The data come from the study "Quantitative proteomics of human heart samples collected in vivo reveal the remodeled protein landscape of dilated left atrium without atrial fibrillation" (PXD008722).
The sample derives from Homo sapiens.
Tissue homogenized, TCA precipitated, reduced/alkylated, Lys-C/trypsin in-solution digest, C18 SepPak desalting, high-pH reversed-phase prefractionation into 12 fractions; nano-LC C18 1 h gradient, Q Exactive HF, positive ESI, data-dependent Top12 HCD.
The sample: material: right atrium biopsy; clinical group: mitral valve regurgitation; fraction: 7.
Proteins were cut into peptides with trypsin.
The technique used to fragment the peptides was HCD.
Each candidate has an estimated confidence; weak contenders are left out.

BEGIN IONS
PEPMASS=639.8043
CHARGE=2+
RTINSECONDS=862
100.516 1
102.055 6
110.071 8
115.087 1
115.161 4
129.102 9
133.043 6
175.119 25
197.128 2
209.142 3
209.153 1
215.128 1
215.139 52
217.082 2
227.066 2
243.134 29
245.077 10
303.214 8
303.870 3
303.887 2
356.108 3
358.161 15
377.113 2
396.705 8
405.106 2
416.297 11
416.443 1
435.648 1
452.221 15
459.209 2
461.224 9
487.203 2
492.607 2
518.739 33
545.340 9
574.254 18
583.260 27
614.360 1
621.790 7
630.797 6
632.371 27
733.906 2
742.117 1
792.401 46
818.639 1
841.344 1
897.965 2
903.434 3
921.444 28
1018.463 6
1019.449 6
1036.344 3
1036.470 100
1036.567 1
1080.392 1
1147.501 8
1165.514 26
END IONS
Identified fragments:
1036.470	y8
215.139	a2
792.401	y6
518.739	y8++
243.134	b2
921.444	y7
632.371	y5
583.260	y9++
1165.514	y9
175.119	y1
574.254	y9-H2O++
358.161	b3
452.221	y7-H2O++
416.297	y3
245.077	ED internal
461.224	y7++
545.340	y4
396.705	y6++
303.214	y2
1147.501	y9-H2O
1018.463	y8-H2O
1019.449	y8-NH3
133.043	immonium C(cam)
102.055	immonium E
630.797	parent-H2O++
903.434	y7-H2O
459.209	a4
487.203	b4
377.113	EC(cam)S internal
217.082	SE internal
227.066	ED-H2O internal
405.106	DEC(cam) internal
614.360	y5-H2O
Leading candidate: LEDEC(cam)SELKR 0.99
Formula: C51H87N15O21S | Intensity explained: 90% | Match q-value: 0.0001 | Protein: Myosin-7 (MYH7, P12883) | Protein positions: 943-952 | Organism: Homo sapiens